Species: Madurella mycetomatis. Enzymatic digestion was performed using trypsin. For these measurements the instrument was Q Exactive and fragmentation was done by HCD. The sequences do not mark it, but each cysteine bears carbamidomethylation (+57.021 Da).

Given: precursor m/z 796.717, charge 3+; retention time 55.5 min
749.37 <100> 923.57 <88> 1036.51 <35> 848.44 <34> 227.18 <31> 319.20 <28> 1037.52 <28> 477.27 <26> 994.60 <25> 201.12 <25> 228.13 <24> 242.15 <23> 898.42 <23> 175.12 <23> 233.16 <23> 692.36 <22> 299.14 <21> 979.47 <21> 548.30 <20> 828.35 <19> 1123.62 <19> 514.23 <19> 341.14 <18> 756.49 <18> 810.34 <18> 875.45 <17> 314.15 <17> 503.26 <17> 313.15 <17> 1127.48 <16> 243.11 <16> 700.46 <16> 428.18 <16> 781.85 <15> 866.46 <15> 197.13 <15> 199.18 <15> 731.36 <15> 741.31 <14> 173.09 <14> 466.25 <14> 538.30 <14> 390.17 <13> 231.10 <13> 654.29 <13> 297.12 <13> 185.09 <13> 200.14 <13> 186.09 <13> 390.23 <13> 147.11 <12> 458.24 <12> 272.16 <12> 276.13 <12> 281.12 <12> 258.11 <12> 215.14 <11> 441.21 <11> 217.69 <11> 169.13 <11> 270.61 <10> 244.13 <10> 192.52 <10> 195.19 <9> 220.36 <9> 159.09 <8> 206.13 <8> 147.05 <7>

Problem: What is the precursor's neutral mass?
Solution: Using (m/z − 1.00728) × 3, the mass is 2387.129 Da.

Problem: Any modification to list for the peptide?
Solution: None.

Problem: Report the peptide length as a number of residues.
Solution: The peptide has 25 residues.

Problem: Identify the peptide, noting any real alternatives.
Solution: {"QGQPDQSSPSNILGMVGGSASATAK": 0.98}

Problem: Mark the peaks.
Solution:
mz,ion
147.11,y(1)+
186.09,b(2)+
200.14,y(2)-H2O+
201.12,y(2)-NH3+
244.13,internal-ATA
281.12,internal-PSN-H2O
297.12,b(3)-NH3+
299.14,internal-PSN
314.15,b(3)+
319.20,y(3)+
341.14,internal-QPD
390.23,y(4)+
428.18,internal-PDQS
477.27,y(5)+
548.30,y(6)+
654.29,b(6)+
692.36,y(8)+
731.36,y(9)-H2O+
741.31,b(7)+
749.37,y(9)+
810.34,b(8)-H2O+
828.35,b(8)+
848.44,y(10)+
1036.51,y(12)+

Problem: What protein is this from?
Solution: Protein SGT1 A (MMYC01_204879, A0A175W2N7), residues 142 to 166.

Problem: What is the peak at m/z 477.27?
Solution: That peak, m/z 477.27, is y(5)+: the last 5 residues (SATAK), charge 1+.

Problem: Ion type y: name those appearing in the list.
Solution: y1, y3, y4, y5, y6, y8, y9, y10 and y12.